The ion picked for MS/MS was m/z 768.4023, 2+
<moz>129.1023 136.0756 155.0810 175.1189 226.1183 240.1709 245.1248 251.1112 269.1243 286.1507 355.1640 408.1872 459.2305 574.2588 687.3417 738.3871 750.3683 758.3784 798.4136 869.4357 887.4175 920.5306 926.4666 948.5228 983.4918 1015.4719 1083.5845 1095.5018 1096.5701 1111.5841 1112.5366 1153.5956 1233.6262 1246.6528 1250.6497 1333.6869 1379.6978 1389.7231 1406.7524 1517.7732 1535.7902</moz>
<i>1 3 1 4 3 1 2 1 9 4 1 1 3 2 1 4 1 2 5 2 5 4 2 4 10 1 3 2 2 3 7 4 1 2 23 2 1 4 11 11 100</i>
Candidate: ERPGIGGAPIYYSR (confidence 0.99)
Elemental formula: C69H106N20O20; Bonds covered: 10 of 13
Peaks accounted for: Imm-Y = 136.0756 | y1 = 175.1189 | int GAP = 226.1183 | y2-NH3 = 245.1248 | b2-NH3 = 269.1243 | b2 = 286.1507 | y3-NH3 = 408.1872 | b8 = 738.3871 | y6 = 798.4136 | a10 = 920.5306 | y8 = 926.4666 | b10 = 948.5228 | y9 = 983.4918 | a11 = 1083.5845 | y10 = 1096.5701 | b11 = 1111.5841 | y11 = 1153.5956 | y12-NH3 = 1233.6262 | y12 = 1250.6497 | y13-NH3 = 1389.7231 | y13 = 1406.7524 | precursor = 1535.7902

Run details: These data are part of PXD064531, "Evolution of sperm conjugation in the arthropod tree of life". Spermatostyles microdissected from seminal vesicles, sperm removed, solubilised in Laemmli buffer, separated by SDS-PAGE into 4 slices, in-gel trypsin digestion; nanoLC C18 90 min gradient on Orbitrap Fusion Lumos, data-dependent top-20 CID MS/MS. Conditions of this sample: organism: Cuerna striata; material: spermatostyles (pooled from several males); extract: SDS-PAGE gel slice, in-gel tryptic digest; fraction: gel slice 3. Proteolytic enzyme: trypsin. The experiment used Orbitrap Fusion Lumos as its mass spectrometer.